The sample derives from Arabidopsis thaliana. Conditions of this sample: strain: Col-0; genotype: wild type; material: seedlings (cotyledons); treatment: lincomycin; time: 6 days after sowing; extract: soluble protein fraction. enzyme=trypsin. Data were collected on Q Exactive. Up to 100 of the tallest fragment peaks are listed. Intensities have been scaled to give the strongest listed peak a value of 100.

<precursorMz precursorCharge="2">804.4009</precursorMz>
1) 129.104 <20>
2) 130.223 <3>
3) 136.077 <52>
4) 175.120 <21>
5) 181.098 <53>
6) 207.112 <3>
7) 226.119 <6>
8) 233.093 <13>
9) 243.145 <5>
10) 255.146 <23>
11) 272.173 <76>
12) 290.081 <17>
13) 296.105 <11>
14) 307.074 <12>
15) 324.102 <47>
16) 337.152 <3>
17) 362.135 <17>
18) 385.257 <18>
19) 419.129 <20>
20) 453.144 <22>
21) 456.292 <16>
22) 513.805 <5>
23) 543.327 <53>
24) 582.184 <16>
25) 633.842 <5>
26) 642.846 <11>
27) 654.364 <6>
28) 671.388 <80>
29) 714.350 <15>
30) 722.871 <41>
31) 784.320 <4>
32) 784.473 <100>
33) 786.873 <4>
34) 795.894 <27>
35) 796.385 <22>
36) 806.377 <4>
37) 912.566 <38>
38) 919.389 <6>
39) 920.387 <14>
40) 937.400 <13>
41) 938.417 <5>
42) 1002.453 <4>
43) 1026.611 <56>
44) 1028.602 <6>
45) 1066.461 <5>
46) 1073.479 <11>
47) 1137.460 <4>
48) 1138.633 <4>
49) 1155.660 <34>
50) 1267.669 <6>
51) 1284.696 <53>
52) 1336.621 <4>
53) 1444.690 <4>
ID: YC(+57.02)EENKLQSALPR
Estimated confidence: almost certain, 99%
Other candidates: none close
Calculated monoisotopic mass: 1606.7773 Da
Mass error: +6.2 ppm
Intensity explained: 80%
Backbone bonds with an ion: 12 of 12
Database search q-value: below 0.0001
From protein: Obg-like ATPase 1 (YchF1, Q9SA73)
Stretches of unproven order: none
Peaks accounted for: 136.08 -> imm. Y | 175.12 -> y1 | 243.15 -> internal NK | 255.15 -> y2-NH3 | 272.17 -> y2 | 290.08 -> internal C(+57.02)E | 296.11 -> a2 | 324.10 -> b2 | 385.26 -> y3 | 453.14 -> b3 | 456.29 -> y4 | 513.81 -> y9++ | 543.33 -> y5 | 582.18 -> b4 | 633.84 -> y11-H2O++ | 642.85 -> y11++ | 654.36 -> y6-NH3 | 671.39 -> y6 | 714.35 -> y12-NH3++ | 722.87 -> y12++ | 784.47 -> y7 | 795.89 -> p-NH3++ | 912.57 -> y8 | 919.39 -> b7-H2O | 920.39 -> b7-NH3 | 937.40 -> b7 | 1026.61 -> y9 | 1138.63 -> y10-NH3 | 1155.66 -> y10 | 1267.67 -> y11-NH3 | 1284.70 -> y11 | 1336.62 -> b11